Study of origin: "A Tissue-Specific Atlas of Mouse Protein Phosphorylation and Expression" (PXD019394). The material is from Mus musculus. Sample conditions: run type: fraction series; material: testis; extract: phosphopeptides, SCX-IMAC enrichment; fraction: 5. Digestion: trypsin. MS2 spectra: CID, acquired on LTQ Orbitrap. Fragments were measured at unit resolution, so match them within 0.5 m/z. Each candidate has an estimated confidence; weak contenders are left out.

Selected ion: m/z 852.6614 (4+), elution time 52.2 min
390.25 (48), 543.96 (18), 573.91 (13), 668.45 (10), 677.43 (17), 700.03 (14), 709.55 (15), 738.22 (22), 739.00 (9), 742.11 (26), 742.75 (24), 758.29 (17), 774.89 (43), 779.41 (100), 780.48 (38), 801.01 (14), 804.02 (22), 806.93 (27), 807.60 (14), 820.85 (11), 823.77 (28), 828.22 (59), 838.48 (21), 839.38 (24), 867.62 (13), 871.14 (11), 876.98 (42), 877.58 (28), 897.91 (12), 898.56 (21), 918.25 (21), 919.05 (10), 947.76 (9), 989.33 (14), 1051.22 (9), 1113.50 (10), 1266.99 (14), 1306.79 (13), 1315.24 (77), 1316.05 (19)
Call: YS(+79.97)VHSIDTAATSTTPPGS(+79.97)PPPPPPLPEPPVLK
Confidence in the match: 0.10
Other contenders: YSVHS(+79.97)IDTAATSTTPPGS(+79.97)PPPPPPLPEPPVLK (0.10); YSVHSIDTAATS(+79.97)TTPPGS(+79.97)PPPPPPLPEPPVLK (0.10); YSVHSIDT(+79.97)AATSTTPPGS(+79.97)PPPPPPLPEPPVLK (0.05); none of these (0.65)
The doubt is over which residue is modified.
Measured neutral mass: 3406.616 Da
Ion assignments (first sequence):
ion	m/z
y(7) 2+	390.25
y(10) 2+	543.96
b(14)-H3PO4 2+	709.55
y(14) 2+	738.22
b(14) 2+ or b(15)-H3PO4 2+	758.29
y(7)	779.41
y(7) M+1	780.48
y(16)-H3PO4 2+	801.01
precursor-H3PO4 4+	828.22
y(17) 2+	898.56
b(18)-H3PO4 2+	918.25
b(25) 2+	1315.24